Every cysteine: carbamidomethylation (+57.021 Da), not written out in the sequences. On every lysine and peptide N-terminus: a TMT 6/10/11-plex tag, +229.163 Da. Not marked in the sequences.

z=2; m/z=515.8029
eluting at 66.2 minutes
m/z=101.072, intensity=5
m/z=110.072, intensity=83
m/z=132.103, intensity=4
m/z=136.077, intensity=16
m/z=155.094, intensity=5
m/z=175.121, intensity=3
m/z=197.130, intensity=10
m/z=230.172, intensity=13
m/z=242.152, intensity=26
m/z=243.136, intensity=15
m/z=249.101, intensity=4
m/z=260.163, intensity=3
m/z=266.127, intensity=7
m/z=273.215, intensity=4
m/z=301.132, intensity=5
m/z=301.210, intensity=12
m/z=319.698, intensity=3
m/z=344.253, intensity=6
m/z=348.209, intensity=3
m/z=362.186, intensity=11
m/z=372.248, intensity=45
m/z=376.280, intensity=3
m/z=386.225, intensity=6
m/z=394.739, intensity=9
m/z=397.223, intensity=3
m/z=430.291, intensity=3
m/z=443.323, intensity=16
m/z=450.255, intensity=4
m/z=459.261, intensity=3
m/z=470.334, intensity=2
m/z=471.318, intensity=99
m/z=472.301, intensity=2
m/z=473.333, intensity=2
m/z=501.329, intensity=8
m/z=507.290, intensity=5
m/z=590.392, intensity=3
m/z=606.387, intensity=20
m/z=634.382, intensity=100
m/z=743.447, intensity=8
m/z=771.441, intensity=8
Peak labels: 132.103 -> y1 +L, 260.163 -> y2 +Q, 397.223 -> y3 +H, 301.210 -> b1 +A, 372.248 -> b2 +A, 471.318 -> b3 +V, 634.382 -> b4 +Y, 771.441 -> b5 +H, 386.225 -> b5++, 450.255 -> b6++ +Q, 242.152 -> y2-H2O, 243.136 -> y2-NH3, 273.215 -> a1, 344.253 -> a2, 443.323 -> a3, 606.387 -> a4, 743.447 -> a5, 507.290 -> prec-NH3++, 266.127 -> HQ internal, 301.132 -> YH internal, 101.072 -> imm Q, 110.072 -> imm H, 136.077 -> imm Y, 230.172 -> tag ion
Proposed peptide: AAVYHQL
Match probability: 99%
Alternatives: none
PTMs: only the fixed ones | Formula: C45[13C]4H76N11[15N]O12 | Precursor error: +9.9 ppm | Matched intensity: 88% | Source protein: Glutamine--scyllo-inositol transaminase (Dhaf_4493, B8FWJ6) | Organism: Desulfitobacterium hafniense | Order not shown by the fragments: none

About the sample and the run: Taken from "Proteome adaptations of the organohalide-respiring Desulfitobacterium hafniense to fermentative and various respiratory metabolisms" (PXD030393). Origin (species): Desulfitobacterium hafniense DCB-2. Conditions of this sample: strain: DCB-2; material: cells; extract: OFF-Gel peptide fraction; fraction: 09. The peptides result from digestion with trypsin. Spectra from Orbitrap Fusion Lumos, fragmentation method HCD.